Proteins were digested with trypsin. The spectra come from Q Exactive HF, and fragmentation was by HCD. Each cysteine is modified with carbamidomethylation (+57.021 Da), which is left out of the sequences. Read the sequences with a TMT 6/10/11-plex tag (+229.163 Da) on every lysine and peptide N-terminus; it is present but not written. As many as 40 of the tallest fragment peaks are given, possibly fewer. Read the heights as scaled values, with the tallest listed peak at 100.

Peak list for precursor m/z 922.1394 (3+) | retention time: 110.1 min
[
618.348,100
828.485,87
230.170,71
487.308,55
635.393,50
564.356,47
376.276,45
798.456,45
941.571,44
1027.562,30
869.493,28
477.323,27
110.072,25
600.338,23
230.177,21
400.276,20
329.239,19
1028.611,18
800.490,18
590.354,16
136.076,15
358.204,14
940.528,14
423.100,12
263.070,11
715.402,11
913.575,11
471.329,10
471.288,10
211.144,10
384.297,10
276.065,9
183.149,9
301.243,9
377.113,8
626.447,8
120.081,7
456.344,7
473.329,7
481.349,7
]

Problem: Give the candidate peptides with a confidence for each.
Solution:
- VASMPLISSTCDM[+15.9949]VSAAYASTK (secure, 99%)

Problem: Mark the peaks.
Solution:
y1	376.28
y2	477.32
y3	564.36
y4	635.39
y5	798.46
y6	869.49
y7	940.53
y8	1027.56
b1	329.24
b2	400.28
b3	487.31
b4	618.35
b5	715.40
b6	828.49
b7	941.57
b4-H2O	600.34
a1	301.24
a4	590.35
a6	800.49
a7	913.58
int(PL-CO)	183.15
int(PL)	211.14
int(DM[+15.9949])	263.07
int(CD)	276.07
int(TCD)	377.11
int(CDM[+15.9949])	423.10
immonium Y	136.08
cleaved tag	230.17